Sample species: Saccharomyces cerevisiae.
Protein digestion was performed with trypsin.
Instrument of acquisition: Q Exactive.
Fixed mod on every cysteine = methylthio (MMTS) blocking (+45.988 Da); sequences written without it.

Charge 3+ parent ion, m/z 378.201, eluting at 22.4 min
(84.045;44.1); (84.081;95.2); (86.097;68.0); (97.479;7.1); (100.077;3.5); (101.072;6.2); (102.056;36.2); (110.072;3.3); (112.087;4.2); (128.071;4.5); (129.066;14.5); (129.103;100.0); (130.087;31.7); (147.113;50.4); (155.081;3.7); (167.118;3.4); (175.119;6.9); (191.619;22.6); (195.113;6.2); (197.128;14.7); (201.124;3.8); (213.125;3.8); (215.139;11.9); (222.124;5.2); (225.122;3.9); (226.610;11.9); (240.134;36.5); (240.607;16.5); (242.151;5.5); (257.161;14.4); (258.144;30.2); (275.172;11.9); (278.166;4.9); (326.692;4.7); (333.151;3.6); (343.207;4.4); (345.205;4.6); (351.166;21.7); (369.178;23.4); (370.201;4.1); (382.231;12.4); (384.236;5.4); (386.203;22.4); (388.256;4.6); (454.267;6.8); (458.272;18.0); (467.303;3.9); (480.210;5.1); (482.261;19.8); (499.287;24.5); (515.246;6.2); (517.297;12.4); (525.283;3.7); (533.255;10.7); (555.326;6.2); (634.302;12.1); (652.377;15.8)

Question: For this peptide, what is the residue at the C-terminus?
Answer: Lysine (K).

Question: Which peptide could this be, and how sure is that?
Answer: KQELTEEQK
Est. probability: 99%

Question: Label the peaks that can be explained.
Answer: 147.113 -> y1+ | 275.172 -> y2+ | 533.255 -> y4+ | 634.302 -> y5+ | 257.161 -> b2+ | 386.203 -> b3+ | 499.287 -> b4+ | 129.103 -> y1-H2O+ | 130.087 -> y1-NH3+ | 258.144 -> y2-NH3+ | 515.246 -> y4-H2O+ | 240.134 -> b2-NH3+ | 369.178 -> b3-NH3+ | 482.261 -> b4-NH3+ | 84.045 -> E-H2O immonium | 84.081 -> K-NH3 immonium | 86.097 -> L/I immonium | 101.072 -> Q immonium | 102.056 -> E immonium

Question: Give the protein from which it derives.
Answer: Plasma membrane iron permease (FTR1, P40088), residues 343 to 351.

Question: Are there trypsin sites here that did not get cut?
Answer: The sequence shows 1: after K1.